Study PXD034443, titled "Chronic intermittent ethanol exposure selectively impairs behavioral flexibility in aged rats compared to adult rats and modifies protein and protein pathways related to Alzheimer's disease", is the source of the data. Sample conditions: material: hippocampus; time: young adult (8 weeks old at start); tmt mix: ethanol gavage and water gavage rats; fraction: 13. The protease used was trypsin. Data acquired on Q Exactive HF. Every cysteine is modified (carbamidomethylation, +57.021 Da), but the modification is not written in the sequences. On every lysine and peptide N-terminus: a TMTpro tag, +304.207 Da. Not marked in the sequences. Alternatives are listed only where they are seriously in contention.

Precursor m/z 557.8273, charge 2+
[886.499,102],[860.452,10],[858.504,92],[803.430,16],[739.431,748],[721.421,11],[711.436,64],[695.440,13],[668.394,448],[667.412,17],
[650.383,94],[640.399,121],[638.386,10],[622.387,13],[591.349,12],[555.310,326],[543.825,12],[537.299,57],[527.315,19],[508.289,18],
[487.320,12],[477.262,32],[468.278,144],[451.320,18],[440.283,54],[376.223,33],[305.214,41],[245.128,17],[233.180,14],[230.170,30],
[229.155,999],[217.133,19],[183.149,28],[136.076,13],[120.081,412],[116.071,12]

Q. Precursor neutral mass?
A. The calculation (m/z − 1.00728) × 2 returns 1113.640 Da.

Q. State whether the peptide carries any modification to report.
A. No, there is none to report.

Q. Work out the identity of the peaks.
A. imm. F (120.08); imm. Y (136.08); FP-CO internal (217.13); y2 (229.16); FP internal (245.13); intact tag (305.21); y3 (376.22); a1 (440.28); b1 (468.28); a2 (527.32); b2-H2O (537.30); b2 (555.31); a3 (640.40); b3-H2O (650.38); b3 (668.39); a4 (711.44); b4-H2O (721.42); b4 (739.43); a5 (858.50); b5 (886.50)

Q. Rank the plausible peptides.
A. {"YSIAFPL": "fairly confident"}

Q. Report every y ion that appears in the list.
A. y2 and y3.

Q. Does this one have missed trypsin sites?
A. No, none.